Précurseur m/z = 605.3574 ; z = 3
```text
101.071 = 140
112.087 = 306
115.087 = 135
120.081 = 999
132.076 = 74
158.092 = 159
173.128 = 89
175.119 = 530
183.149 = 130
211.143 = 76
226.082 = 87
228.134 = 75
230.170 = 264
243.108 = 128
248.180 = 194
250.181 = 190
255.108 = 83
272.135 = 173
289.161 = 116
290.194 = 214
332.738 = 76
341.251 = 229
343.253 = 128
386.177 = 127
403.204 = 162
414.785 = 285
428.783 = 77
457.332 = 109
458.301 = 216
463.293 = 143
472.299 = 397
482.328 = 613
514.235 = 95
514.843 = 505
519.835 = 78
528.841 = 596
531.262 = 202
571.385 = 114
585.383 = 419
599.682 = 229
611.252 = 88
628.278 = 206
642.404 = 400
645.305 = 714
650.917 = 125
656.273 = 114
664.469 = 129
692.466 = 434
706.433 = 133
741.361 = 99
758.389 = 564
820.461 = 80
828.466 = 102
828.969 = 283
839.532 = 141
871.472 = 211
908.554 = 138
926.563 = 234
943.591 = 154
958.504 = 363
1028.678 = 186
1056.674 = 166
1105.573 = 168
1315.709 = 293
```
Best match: [TMT6plex]-LRPLFSLLNQNNR (99%)
Chemical formula: C78[13C]4H137N24[15N]O21; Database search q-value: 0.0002; Protein match: 26S proteasome non-ATPase regulatory subunit 5 (Psmd5, Q8BJY1); Position in protein: 46-58; Species: Mus musculus; Neutral mass: 1813.050 Da; Order not shown by the fragments: P3-L4
Explained peaks: 101.071 = immonium Q; 112.087 = immonium R-NH3; 120.081 = immonium F; 158.092 = y1-NH3; 175.119 = y1; 183.149 = int(PL-CO); 211.143 = int(PL); 228.134 = int(LN); 230.170 = tag ion; 243.108 = int(NQ); 250.181 = b2²⁺; 272.135 = y2-NH3; 289.161 = y2; 290.194 = b3-NH3²⁺; 343.253 = b1; 386.177 = y3-NH3; 403.204 = y3; 428.783 = b5²⁺; 463.293 = b6-H2O²⁺; 472.299 = b6²⁺; 482.328 = b2-NH3; 514.235 = y4-NH3; 519.835 = b7-H2O²⁺; 528.841 = b7²⁺; 531.262 = y4; 585.383 = b8²⁺; 599.682 = parent-NH3³⁺; 628.278 = y5-NH3; 642.404 = b9²⁺; 645.305 = y5; 692.466 = b4-NH3; 706.433 = b10²⁺; 741.361 = y6-NH3; 758.389 = y6; 839.532 = b5-NH3; 871.472 = y7; 926.563 = b6-NH3; 943.591 = b6; 958.504 = y8; 1028.678 = a7; 1056.674 = b7; 1105.573 = y9; 1315.709 = y11

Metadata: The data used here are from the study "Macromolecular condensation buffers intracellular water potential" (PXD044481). Material from Mus musculus was analysed. Sample conditions: material: primary lung fibroblasts; tmt channels: control, hypoosmotic, hyperosmotic, low temperature, high temperature (duplicates) mixed in one run. The digest was prepared with trypsin. The spectra come from Q Exactive, and fragmentation was by HCD.